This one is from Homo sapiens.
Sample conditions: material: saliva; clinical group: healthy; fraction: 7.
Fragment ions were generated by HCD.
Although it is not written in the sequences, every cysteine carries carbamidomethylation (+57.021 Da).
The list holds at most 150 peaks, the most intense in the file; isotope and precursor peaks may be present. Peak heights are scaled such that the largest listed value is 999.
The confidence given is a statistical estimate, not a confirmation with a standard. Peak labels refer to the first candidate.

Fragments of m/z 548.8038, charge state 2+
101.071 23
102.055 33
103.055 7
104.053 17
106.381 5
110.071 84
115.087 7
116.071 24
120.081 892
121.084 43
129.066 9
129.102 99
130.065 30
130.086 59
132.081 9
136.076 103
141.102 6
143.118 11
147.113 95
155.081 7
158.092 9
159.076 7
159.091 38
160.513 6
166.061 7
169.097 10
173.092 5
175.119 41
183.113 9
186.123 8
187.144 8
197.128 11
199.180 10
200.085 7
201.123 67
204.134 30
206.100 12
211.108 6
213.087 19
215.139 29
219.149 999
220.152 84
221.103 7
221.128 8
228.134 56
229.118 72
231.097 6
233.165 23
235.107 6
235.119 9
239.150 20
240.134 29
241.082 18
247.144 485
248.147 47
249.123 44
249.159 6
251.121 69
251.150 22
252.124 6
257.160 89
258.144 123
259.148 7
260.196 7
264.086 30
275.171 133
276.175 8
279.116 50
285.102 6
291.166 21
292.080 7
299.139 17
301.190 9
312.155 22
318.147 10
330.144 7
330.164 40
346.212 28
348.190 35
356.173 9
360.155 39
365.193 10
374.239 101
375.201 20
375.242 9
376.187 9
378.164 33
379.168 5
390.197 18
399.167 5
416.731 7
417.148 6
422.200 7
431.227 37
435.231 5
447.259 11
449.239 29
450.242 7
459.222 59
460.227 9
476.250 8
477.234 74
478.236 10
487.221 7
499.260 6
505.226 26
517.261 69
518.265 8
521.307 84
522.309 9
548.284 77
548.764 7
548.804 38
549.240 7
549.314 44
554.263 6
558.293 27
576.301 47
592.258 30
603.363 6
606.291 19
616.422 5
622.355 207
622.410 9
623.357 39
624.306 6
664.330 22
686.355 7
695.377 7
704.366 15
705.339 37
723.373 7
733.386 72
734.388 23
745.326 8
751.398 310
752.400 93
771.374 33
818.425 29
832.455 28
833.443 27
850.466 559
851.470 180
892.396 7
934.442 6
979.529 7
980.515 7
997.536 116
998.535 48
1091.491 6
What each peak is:
- 147.113: y1
- 275.171: y2
- 374.239: y3
- 521.307: y4
- 622.355: y5
- 751.398: y6
- 850.466: y7
- 997.536: y8
- 247.144: b2
- 346.212: b3
- 576.301: b5
- 723.373: b6
- 129.102: y1-H2O
- 130.086: y1-NH3
- 257.160: y2-H2O
- 258.144: y2-NH3
- 733.386: y6-H2O
- 832.455: y7-H2O
- 833.443: y7-NH3
- 416.731: y7-H2O++
- 979.529: y8-H2O
- 980.515: y8-NH3
- 558.293: b5-H2O
- 219.149: a2
- 695.377: a6
- 548.804: p++
- 201.123: internal VE-CO
- 211.108: internal VE-H2O
- 213.087: internal ET-H2O
- 221.128: internal TF-CO
- 228.134: internal VQ
- 229.118: internal VE
- 231.097: internal ET
- 249.123: internal TF
- 312.155: internal VET-H2O
- 330.164: internal VET
- 348.190: internal TFV
- 360.155: internal ETF-H2O
- 375.201: internal FVQ
- 376.187: internal FVE
- 378.164: internal ETF
- 476.250: internal TFVQ
- 477.234: internal FVET
- 101.071: Q immonium
- 102.055: E immonium
- 120.081: F immonium
- 121.084: F immonium isotope
- 220.152: a2 isotope
- 248.147: b2 isotope
- 259.148: y2-NH3 isotope
- 276.175: y2 isotope
- 375.242: y3 isotope
- 379.168: internal ETF isotope
- 478.236: internal FVET isotope
- 522.309: y4 isotope
- 623.357: y5 isotope
- 734.388: y6-H2O isotope
- 752.400: y6 isotope
- 851.470: y7 isotope
- 998.535: y8 isotope
Possible sequences:
  VFVETFVQK (confidence 0.99)
Modified residues: none
Molecular formula: C53H81N11O14
Precursor mass error: -3.1 ppm
Matched intensity: 78%
Measured neutral mass: 1095.593 Da